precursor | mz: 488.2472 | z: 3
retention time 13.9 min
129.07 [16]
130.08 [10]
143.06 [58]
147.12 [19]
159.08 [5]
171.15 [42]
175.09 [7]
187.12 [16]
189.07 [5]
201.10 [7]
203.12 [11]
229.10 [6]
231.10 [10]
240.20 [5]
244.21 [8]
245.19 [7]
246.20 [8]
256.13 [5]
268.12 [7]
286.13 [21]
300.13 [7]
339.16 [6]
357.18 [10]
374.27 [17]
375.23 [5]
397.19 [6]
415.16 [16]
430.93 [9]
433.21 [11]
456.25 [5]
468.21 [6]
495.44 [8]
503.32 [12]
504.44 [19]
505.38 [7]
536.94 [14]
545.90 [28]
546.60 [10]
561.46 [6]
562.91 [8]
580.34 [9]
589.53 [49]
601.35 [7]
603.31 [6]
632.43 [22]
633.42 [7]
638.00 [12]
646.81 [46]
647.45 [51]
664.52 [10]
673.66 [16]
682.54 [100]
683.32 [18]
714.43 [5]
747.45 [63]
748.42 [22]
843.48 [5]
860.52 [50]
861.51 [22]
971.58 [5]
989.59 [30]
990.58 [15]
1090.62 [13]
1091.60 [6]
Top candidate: VADSTQ(+0.98)IDEEKVK, very high
PTMs: deamidation on Q6 | Molecular formula: C61H103N15O26 | Theoretical neutral mass: 1461.7199 Da | Precursor mass error: -0.1 ppm | Explained intensity: 69% | Bonds covered: 11 of 12 | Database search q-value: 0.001 | From protein: Uncharacterized protein (Ccel_3122, B8I087) | Taxon: Ruminiclostridium cellulolyticum | Precursor neutral mass: 1461.720 Da
Peak labels: 682.54 y12++ | 747.45 y6 | 143.06 a2 | 860.52 y7 | 589.53 y10++ | 646.81 y11++ | 171.15 b2 | 989.59 y8 | 545.90 y9++ | 748.42 y6 isotope | 861.51 y7 isotope | 632.43 y5 | 286.13 b3 | 147.12 y1 | 374.27 y3 or y6++ | 129.07 y1-H2O | 990.58 y8 isotope | 1090.62 y9 | 503.32 y4 | 638.00 y11-H2O++ | 580.34 y10-H2O++ | 430.93 y7++ | 246.20 y2 | 495.44 y8++ | 268.12 b3-H2O | 633.42 y5 isotope | 603.31 b6 | 1091.60 y9 isotope | 229.10 y2-NH3 | 971.58 y8-H2O | 843.48 y7-NH3 | 456.25 b5-H2O

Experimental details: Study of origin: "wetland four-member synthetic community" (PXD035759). Recorded for this sample: organism: Ruminiclostridium cellulolyticum + Desulfovibrio vulgaris + Methanospirillum hungatei + Methanosaeta concilii; strain: H10 + Hildenborough + JF-1 + GP6; material: cells (quad-culture cell pellet); medium: modified VM medium with 10 g/L cellulose. enzyme=trypsin. Instrument: LTQ Orbitrap Elite; fragmentation: HCD. Fragment m/z values are accurate only to about 0.5.